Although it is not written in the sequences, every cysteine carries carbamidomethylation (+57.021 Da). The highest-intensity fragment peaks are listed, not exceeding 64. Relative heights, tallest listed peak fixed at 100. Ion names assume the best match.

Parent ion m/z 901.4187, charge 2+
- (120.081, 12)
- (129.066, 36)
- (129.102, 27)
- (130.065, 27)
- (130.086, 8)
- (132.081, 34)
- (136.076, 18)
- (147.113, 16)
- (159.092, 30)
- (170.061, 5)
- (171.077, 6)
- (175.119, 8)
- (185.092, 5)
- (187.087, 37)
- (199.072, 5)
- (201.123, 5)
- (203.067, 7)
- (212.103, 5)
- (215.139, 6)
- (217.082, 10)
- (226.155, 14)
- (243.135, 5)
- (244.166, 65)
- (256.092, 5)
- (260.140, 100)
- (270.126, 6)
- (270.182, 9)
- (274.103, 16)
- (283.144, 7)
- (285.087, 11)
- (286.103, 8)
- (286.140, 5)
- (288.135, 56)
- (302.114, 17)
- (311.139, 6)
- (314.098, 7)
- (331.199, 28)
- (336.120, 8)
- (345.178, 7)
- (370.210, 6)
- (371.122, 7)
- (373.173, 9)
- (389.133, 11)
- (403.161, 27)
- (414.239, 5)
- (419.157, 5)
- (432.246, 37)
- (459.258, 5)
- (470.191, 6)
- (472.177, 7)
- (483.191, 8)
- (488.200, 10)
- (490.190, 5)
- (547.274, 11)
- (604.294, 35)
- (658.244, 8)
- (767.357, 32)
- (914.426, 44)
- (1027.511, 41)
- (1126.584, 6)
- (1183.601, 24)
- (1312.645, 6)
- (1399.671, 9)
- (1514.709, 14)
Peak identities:
- F immonium, 120.081
- y1-H2O, 129.102
- y1-NH3, 130.086
- Y immonium, 136.076
- y1, 147.113
- W immonium, 159.092
- int(SP), 185.092
- int(SE-H2O), 199.072
- int(DS), 203.067
- int(SE), 217.082
- y2-H2O, 226.155
- y2, 244.166
- int(SEG-H2O), 256.092
- a2, 260.140
- b2-H2O, 270.126
- int(GVI), 270.182
- int(SEG), 274.103
- int(FY-CO), 283.144
- int(EGV), 286.140
- b2, 288.135
- int(WD), 302.114
- int(FY), 311.139
- y3, 331.199
- int(YGD), 336.120
- int(SEGV), 373.173
- int(DSEG), 389.133
- b3, 403.161
- y4-H2O, 414.239
- y4, 432.246
- int(FYGD), 483.191
- b4, 490.190
- y5, 547.274
- y6, 604.294
- b6-H2O, 658.244
- y7, 767.357
- y8, 914.426
- y9, 1027.511
- y10, 1126.584
- y11, 1183.601
- y12, 1312.645
- y13, 1399.671
- y14, 1514.709
Peptide call: TWDSEGVIFYGDTSPK - firm, 99%
Formula: C82H116N18O28
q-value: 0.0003
Observed mass: 1800.823 Da
Order not fixed by the main ion series: T1-W2

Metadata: Digestion enzyme: trypsin. Data were collected with HCD fragmentation on Q Exactive.